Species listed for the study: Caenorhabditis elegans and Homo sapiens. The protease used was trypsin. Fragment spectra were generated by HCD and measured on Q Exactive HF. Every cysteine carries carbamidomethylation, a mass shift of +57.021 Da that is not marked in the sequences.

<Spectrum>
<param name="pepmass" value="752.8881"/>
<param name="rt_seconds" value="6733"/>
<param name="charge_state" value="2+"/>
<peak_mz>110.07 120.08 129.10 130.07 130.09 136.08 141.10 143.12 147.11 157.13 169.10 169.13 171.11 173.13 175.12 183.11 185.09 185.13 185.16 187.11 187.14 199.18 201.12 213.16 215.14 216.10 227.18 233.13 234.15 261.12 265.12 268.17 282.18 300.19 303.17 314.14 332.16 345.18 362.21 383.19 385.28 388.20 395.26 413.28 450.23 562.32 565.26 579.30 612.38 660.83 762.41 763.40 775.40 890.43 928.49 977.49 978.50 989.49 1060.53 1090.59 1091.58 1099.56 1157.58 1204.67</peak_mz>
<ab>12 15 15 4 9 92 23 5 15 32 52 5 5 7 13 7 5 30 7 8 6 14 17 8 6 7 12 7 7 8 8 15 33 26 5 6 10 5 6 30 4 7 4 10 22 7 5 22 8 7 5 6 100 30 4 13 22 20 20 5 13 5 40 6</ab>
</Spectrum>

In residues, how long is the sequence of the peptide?
Length: 14 residues.

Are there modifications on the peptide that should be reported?
No, none.

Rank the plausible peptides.
AIYPAVDPLDSTSR [99%]

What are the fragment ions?
136.08 = immonium Y; 141.10 = int(PA-CO); 143.12 = int(AV-CO); 157.13 = a_2; 169.10 = int(PA); 171.11 = int(AV); 175.12 = y_1; 185.13 = b_2; 233.13 = int(YP-CO); 261.12 = int(YP); 268.17 = int(PAV); 332.16 = int(YPA); 383.19 = int(PAVD); 388.20 = y_7 2+; 450.23 = y_4; 565.26 = y_5; 579.30 = y_11 2+; 660.83 = y_12 2+; 775.40 = y_7; 890.43 = y_8; 989.49 = y_9; 1060.53 = y_10; 1157.58 = y_11

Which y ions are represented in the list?
y1, y4, y5, y7, y8, y9, y10, y11 and y12.